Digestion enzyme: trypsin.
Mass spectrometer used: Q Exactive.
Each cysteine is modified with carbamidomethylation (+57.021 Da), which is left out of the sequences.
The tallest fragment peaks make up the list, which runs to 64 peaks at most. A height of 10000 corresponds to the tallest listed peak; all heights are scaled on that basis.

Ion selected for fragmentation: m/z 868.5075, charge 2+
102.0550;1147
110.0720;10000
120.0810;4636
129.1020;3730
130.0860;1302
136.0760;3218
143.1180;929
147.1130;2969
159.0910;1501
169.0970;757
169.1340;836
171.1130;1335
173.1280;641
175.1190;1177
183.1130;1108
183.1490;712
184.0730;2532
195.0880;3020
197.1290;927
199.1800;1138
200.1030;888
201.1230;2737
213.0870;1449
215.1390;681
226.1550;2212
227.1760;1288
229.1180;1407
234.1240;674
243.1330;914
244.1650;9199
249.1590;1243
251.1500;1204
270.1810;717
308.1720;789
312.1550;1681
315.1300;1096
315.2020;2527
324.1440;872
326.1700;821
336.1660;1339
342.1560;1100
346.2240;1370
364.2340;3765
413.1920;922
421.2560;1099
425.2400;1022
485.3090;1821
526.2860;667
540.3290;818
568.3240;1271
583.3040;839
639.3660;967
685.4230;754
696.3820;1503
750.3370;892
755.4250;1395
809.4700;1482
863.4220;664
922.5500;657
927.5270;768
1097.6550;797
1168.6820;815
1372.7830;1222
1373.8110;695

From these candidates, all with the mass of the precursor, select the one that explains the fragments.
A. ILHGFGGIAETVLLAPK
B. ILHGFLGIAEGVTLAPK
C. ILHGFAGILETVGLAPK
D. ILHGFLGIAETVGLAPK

Candidate C: ILHGFAGILETVGLAPK.

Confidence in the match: firm
Matched peaks:
immonium E: 102.0550
immonium H: 110.0720
immonium F: 120.0810
y1-H2O+: 129.1020
y1-NH3+: 130.0860
internal GI-CO: 143.1180
y1+: 147.1130
internal AP: 169.0970
internal GI: 171.1130
internal TV-CO: 173.1280
internal TV-H2O: 183.1130
internal HG: 195.0880
a2+: 199.1800
internal TV: 201.1230
internal LE-CO: 215.1390
y2-H2O+: 226.1550
b2+: 227.1760
internal LE: 243.1330
y2+: 244.1650
internal LH: 251.1500
internal VGL: 270.1810
internal LHG: 308.1720
y3+: 315.2020
internal HGF: 342.1560
b3-H2O+: 346.2240
b3+: 364.2340
internal HGFA: 413.1920
b4+: 421.2560
y5+: 485.3090
y11-H2O++: 540.3290
b5+: 568.3240
b6+: 639.3660
y7+: 685.4230
b7+: 696.3820
y15++: 755.4250
b8+: 809.4700
b9+: 922.5500
y11+: 1097.6550
y12+: 1168.6820
y14+: 1372.7830